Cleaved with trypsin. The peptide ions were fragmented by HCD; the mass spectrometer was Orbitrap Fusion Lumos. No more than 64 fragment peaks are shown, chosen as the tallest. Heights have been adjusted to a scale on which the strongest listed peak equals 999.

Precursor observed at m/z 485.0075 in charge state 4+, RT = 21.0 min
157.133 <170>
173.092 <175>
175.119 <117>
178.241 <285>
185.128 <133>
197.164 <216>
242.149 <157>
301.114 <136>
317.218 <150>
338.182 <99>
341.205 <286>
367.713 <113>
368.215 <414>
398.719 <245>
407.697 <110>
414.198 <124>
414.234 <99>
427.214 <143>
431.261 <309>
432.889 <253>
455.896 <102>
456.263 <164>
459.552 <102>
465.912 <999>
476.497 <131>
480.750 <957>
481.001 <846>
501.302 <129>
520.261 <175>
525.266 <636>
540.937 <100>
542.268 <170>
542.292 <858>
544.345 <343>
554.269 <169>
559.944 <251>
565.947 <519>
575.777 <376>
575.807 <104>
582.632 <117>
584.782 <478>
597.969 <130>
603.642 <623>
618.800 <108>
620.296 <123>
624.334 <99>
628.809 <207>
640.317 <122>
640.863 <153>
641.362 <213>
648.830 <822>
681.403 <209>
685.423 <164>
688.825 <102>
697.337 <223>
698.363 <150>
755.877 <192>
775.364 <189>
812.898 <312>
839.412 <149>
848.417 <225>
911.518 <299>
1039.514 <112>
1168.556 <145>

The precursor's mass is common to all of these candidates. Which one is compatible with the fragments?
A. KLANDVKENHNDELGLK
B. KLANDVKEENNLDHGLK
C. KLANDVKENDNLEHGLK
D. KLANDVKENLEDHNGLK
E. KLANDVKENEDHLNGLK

Choose E, KLANDVKENEDHLNGLK.

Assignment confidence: confident, 99%
Marked peaks: 465.91 is y12 3+; 480.75 is precursor-NH3 4+; 542.29 is b5; 481.00 is precursor-NH3 4+ M+1; 648.83 is y11 2+; 525.27 is b5-NH3; 603.64 is y16 3+; 565.95 is y15 3+; 584.78 is y10 2+; 575.78 is y10-H2O 2+; 544.35 is y5; 812.90 is y14 2+; 431.26 is y4; 341.21 is y6 2+; 432.89 is y11 3+; 559.94 is b15 3+; 398.72 is y7 2+; 848.42 is y15 2+; 697.34 is b12 2+; 641.36 is b6; 681.40 is y6; 628.81 is b11 2+; 755.88 is y13 2+; 520.26 is y9 2+; 157.13 is internal LA-CO; 542.27 is y14 3+; 317.22 is y3; 698.36 is y12 2+; 839.41 is b15 2+; 1168.56 is y10; 301.11 is internal AND; 185.13 is internal LA; 414.20 is internal LAND; 620.30 is b11-NH3 2+; 640.32 is y11-NH3 2+; 1039.51 is y9; 688.83 is b12-NH3 2+; 540.94 is b14 3+; 414.23 is y4-NH3; 338.18 is b9 3+; 624.33 is b6-NH3